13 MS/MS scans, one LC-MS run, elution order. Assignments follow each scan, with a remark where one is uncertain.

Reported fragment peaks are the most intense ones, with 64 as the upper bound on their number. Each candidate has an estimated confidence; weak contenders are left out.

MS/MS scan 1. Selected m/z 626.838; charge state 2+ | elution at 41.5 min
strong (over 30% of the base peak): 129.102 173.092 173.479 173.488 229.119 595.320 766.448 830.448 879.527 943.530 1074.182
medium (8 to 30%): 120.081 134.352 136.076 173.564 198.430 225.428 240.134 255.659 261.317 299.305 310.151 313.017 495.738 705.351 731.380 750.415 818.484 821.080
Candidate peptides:
1. KQM(ox)VIDVLHPG (0.95)
Elemental formula: C55H93N15O16S | Protein match: Small ribosomal subunit protein eS24 (RPS24, P62847) | Measured neutral mass: 1251.661 Da
Ions assigned: y2 173.09, b2-NH3 240.13, y3 310.15, b6 731.38, y7 750.42, b7-CH4SO 766.45, b7 830.45, b8-CH4SO 879.53, b8 943.53

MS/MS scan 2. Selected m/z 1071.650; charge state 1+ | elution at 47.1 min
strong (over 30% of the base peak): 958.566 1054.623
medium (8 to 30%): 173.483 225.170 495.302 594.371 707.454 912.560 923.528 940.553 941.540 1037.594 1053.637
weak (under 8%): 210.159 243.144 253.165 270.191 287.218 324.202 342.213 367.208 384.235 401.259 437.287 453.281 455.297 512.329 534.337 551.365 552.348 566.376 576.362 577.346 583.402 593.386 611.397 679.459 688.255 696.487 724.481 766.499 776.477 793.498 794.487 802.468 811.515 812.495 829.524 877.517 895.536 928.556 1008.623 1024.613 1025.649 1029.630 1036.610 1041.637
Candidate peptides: none found
Measured neutral mass: 1070.643 Da

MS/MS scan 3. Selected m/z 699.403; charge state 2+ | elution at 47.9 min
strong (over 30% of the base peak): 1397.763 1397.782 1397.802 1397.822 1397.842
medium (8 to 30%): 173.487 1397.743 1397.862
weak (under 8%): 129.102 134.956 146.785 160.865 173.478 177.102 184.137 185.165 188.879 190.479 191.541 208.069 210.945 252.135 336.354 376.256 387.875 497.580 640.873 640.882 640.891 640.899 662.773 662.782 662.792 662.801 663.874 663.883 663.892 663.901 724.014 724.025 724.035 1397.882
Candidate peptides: none found
Measured neutral mass: 1396.791 Da

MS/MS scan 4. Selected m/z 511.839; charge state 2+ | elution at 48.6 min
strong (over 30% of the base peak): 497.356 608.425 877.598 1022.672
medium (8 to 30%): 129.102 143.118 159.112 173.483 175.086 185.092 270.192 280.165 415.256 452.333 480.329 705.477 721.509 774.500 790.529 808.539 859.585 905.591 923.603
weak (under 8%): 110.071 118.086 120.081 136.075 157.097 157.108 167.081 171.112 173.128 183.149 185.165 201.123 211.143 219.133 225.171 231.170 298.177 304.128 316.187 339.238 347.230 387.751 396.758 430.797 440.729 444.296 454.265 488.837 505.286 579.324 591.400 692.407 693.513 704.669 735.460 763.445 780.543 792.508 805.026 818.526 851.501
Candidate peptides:
1. RLPLKPSLV (0.99)
Elemental formula: C48H87N13O11 | Protein match: Phosphatidylinositol 4-phosphate 3-kinase C2 domain-containing subunit alpha (PIK3C2A, O00443) | Measured neutral mass: 1021.663 Da
Ions assigned: y1 118.09, y2 231.17, b2 270.19, internal PSL-H2O 280.17, internal PSL 298.18, internal PLK 339.24, b7-H2O^2+ 387.75, b7^2+ 396.76, y4 415.26, b8-H2O^2+ 444.30, a4 452.33, b4 480.33, b5-NH3 591.40, b5 608.43, b6 705.48, b7-H2O 774.50, b7 792.51, a8 877.60, b8 905.59, precursor 1022.67

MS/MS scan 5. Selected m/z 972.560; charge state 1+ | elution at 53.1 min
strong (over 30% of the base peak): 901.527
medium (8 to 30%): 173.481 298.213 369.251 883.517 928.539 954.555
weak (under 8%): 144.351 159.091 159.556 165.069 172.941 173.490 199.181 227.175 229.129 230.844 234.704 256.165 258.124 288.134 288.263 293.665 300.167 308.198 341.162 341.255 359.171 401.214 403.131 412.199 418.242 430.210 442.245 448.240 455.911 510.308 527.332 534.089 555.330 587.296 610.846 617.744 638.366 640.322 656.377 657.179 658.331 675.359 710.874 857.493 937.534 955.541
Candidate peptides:
1. LLAAWTARA (0.99)
Elemental formula: C45H73N13O11 | Protein match: Amyloid-beta precursor protein (APP, P05067) | Measured neutral mass: 971.553 Da
Ions assigned: immonium W 159.09, a2 199.18, b2 227.18, internal LAA 256.17, b3 298.21, internal AWT-H2O 341.16, a4 341.26, internal AWT 359.17, b4 369.25, y4-NH3 401.21, y4 418.24, internal AAWT 430.21, internal LAAW 442.25, a5 527.33, b5 555.33, y5-NH3 587.30, b6-H2O 638.37, b6 656.38, y6-NH3 658.33, y6 675.36, b8 883.52, precursor-H2O 954.56, precursor-NH3 955.54

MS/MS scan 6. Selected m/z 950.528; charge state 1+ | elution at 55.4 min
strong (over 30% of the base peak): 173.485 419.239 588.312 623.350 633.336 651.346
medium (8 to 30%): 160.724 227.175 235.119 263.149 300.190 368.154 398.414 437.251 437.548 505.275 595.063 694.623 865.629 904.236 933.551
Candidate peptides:
1. SLVVDHPAL (0.80)
Measured neutral mass: 949.521 Da
Ions assigned: b3 300.19, y4-H2O 419.24, y4 437.25, a6 623.35, b6-H2O 633.34, b6 651.35

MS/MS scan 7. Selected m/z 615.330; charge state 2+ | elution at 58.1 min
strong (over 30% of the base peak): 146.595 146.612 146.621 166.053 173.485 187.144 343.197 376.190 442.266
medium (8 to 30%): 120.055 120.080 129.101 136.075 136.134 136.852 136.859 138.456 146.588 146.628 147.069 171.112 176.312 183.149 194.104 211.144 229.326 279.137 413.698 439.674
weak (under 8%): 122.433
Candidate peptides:
1. TLQVVQGQPLM(ox) (0.99)
Elemental formula: C53H92N14O17S | Protein match: Nuclear transcription factor Y subunit alpha (NFYA, P23511) | Measured neutral mass: 1228.645 Da
Ions assigned: y1 166.05, a2 187.14, y2 279.14, b3 343.20, y3 376.19, b4 442.27

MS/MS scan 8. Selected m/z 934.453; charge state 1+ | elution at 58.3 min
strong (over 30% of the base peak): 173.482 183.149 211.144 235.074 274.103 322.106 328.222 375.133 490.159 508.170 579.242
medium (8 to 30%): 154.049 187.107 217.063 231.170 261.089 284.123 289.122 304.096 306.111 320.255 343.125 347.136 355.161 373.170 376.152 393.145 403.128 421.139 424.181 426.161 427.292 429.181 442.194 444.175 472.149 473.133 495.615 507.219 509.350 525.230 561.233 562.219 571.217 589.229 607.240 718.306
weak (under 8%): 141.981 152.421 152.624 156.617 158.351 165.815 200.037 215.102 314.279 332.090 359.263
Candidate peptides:
1. SM(ox)SADVPLV (0.99)
Elemental formula: C39H67N9O15S | Protein match: Proliferating cell nuclear antigen (PCNA, P12004) | Measured neutral mass: 933.446 Da
Ions assigned: internal PL-CO 183.15, internal DV-CO 187.11, internal PL 211.14, internal DV 215.10, y2 231.17, b2 235.07, internal SAD 274.10, internal M(ox)SA 306.11, b3 322.11, y3 328.22, internal SADV 373.17, b4-H2O 375.13, b4 393.15, internal M(ox)SAD 421.14, y4 427.29, b5-CH4SO 444.18, b5-H2O 490.16, b5 508.17, a6 579.24, b6-H2O 589.23, b6 607.24

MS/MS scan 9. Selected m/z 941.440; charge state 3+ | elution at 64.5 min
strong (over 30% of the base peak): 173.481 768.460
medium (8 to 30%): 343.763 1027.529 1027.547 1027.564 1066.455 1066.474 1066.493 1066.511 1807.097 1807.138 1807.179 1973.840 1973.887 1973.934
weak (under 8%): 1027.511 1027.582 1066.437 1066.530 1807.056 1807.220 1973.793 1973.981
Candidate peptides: no confident match
Measured neutral mass: 2821.298 Da

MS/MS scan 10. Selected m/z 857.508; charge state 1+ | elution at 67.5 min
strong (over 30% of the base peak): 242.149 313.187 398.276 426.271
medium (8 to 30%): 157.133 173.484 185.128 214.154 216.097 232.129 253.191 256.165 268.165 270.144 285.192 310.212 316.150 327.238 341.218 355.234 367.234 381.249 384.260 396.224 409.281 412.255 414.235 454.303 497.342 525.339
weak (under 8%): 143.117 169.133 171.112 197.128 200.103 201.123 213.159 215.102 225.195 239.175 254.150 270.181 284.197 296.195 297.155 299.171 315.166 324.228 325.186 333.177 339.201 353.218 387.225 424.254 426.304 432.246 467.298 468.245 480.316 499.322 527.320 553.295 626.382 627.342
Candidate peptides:
1. ALAGIVTNV (0.99)
Elemental formula: C38H68N10O12 | Protein match: Heat shock factor 2-binding protein (HSF2BP, O75031) | Measured neutral mass: 856.501 Da
Ions assigned: a2 157.13, b2 185.13, y2 232.13, internal LAG 242.15, b3 256.17, internal GIV 270.18, a4 285.19, b4 313.19, y3-H2O 315.17, y3 333.18, internal AGIV 341.22, internal LAGI 355.23, a5 398.28, y4-H2O 414.24, b5 426.27, y4 432.25, a6 497.34, b6 525.34, y5-H2O 527.32, b7 626.38

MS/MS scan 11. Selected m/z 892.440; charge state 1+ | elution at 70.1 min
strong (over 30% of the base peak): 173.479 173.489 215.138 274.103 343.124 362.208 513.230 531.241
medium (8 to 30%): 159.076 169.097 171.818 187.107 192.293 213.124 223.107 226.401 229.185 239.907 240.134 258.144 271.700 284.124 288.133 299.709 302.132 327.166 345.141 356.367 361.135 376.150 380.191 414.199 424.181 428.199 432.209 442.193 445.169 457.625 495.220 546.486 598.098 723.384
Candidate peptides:
1. SADSVAFPV (0.95)
Elemental formula: C40H61N9O14 | Protein match: GTPase-activating protein and VPS9 domain-containing protein 1 (GAPVD1, Q14C86) | Measured neutral mass: 891.433 Da
Ions assigned: b2 159.08, y2 215.14, internal SVA-H2O 240.13, internal SVA 258.14, b3 274.10, internal DSV-H2O 284.12, internal DSV 302.13, b4-H2O 343.12, b4 361.14, y3 362.21, b5-H2O 442.19, b6-H2O 513.23, b6 531.24

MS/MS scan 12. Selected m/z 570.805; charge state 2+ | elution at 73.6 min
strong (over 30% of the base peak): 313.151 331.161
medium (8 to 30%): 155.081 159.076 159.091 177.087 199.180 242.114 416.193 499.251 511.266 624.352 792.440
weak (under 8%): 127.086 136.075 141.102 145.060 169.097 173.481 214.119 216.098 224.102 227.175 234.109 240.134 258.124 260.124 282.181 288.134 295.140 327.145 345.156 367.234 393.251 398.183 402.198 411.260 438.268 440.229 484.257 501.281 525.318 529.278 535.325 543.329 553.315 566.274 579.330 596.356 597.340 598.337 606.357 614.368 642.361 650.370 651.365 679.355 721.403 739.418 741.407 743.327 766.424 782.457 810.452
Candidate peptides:
1. LLGTWAPAPGSA (0.99)
Elemental formula: C53H81N13O15 | Protein match: Dolichyl-diphosphooligosaccharide--protein glycosyltransferase subunit 1 (RPN1, P04843) | Measured neutral mass: 1139.595 Da
Ions assigned: internal PG-CO 127.09, internal AP-CO 141.10, internal GS 145.06, internal PG 155.08, y2-H2O 159.08, immonium W 159.09, internal AP 169.10, y2 177.09, a2 199.18, y3-H2O 216.10, internal PGS-H2O 224.10, b2 227.18, y3 234.11, internal APA 240.13, internal PGS 242.11, internal WA 258.12, internal TW 288.13, y4-H2O 313.15, internal GTW-H2O 327.15, y4 331.16, internal GTW 345.16, b4-H2O 367.23, y5 402.20, internal GTWA 416.19, y6 499.25, b5-H2O 553.32, a6 614.37, b6-H2O 624.35, b6 642.36, b7-H2O 721.40, b7 739.42, a8 782.46, b8-H2O 792.44, b8 810.45

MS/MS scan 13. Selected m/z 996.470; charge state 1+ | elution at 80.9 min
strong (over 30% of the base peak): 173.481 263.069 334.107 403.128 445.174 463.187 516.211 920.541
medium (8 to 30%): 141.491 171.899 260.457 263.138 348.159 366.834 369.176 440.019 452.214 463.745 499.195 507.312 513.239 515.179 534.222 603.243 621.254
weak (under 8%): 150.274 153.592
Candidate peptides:
1. SIM(ox)DASLPF (0.95)
Elemental formula: C44H69N9O15S | Protein match: Protocadherin Fat 4 (FAT4, Q6V0I7) | Measured neutral mass: 995.463 Da
Ions assigned: y2 263.14, internal M(ox)DA 334.11, b3 348.16, b4-H2O 445.17, b4 463.19, b5-H2O 516.21, b5 534.22, b6-H2O 603.24, b6 621.25

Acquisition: The sample originates from Homo sapiens. Conditions of this sample: run type: fraction series; strain: SK-N-MC expressing HLA-A*02:01; material: cells; health: Ewing sarcoma; treatment: untreated; extract: HLA class I peptides (bb7.2 immunoprecipitation); fraction: 10. Undigested sample; no protease applied. Instrument used: Orbitrap Fusion.